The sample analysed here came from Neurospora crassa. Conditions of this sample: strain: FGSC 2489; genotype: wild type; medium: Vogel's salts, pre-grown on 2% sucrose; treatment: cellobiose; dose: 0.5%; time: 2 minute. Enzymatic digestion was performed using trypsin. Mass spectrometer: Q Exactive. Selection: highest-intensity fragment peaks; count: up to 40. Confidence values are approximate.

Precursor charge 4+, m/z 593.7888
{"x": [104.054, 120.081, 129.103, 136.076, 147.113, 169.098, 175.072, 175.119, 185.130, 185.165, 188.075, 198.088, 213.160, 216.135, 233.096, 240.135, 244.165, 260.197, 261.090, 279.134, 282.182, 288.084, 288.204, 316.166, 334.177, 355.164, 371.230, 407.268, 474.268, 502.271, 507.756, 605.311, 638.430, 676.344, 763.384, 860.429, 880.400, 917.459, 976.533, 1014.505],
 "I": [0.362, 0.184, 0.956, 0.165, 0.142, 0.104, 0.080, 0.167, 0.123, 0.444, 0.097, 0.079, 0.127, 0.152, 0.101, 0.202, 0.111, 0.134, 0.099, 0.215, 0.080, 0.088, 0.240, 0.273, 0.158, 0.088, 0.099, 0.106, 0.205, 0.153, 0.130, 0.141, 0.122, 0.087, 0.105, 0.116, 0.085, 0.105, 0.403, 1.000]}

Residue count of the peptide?
23 amino acid residues.

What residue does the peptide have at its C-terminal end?
Arginine [R].

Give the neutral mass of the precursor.
The m/z less the proton mass (1.00728), all multiplied by 4, is 2371.126 Da.

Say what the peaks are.
M immonium = 104.054, y1 = 175.119, a2 = 233.096, internal PAA = 240.135, b2 = 261.090, internal LPA = 282.182, internal DGD = 288.084, y2 = 288.204, internal PAAD = 355.164, internal EKL = 371.230, y4 = 474.268, b4 = 502.271, y10^2 = 507.756, y5 = 605.311, y6 = 676.344, y7 = 763.384, y8 = 860.429, y9 = 917.459, y10 = 1014.505

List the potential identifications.
1. MEKLPAADGDDSKPGPSAMGELR: near certain

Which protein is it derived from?
Orotate phosphoribosyltransferase (ura-5, Q7RVF7), residues 168 to 190.

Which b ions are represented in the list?
b2 and b4.

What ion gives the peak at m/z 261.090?
The peak at m/z 261.090 belongs to b2, i.e. the first 2 residues (ME), charge 1+.